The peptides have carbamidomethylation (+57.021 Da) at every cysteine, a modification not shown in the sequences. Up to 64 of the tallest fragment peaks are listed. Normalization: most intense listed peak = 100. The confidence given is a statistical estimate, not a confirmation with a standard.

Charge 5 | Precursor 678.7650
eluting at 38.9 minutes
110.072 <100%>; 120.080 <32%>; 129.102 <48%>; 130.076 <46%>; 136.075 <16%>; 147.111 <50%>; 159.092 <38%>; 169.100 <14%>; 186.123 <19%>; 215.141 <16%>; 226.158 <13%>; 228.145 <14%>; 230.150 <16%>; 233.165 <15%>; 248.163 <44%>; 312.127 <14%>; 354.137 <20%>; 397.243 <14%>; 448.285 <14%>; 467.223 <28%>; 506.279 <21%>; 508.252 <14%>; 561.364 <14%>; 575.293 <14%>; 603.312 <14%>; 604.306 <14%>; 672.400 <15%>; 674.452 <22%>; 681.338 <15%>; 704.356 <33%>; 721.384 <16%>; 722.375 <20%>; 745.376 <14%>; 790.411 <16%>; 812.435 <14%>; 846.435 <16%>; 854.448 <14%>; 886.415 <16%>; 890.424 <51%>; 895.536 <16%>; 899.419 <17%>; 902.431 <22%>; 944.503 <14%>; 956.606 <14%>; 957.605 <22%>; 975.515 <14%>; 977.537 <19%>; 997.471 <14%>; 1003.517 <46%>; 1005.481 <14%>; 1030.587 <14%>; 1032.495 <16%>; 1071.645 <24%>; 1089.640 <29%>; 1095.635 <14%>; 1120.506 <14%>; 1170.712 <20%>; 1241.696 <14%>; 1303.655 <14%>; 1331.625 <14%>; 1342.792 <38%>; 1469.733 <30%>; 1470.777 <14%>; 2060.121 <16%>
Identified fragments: H immonium (110.072), b14-H2O^2+ (890.424), y1 (147.111), y1-H2O (129.102), y2 (248.163), W immonium (159.092), y13 (1342.792), int. PRYWT (704.356), y10 (1071.645), y6 (674.452), y11 (1170.712), a2 (186.123), Y immonium (136.075), b8 (1032.495), y2-H2O (230.150), b6 (745.376), y4 (448.285), y5 (561.364), y9 (956.606)
Hits:
1. VNDPRYWTWIHITDHITAVDGPKLISITK	high, 90%
Chemical formula: C157H241N41O43
Theoretical neutral mass: 3388.7932 Da
Matched intensity: 42%
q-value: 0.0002
Protein: Dimeric phloem specific lectin PP2 (E5676_scaffold302G00020, A0A5D3CK31)
Location: 82-110
Precursor neutral mass: 3388.789 Da
Stretches of unproven order: V1-Y6, W7-T8, W9-I16, T17-A18, G21-K23, S26-I27

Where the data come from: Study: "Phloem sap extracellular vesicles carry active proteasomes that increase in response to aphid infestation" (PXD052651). The sample was sourced from Cucumis melo var. momordica. Sample conditions: material: phloem sap extracellular vesicles. Protease used: trypsin. Data were collected on TripleTOF 5600.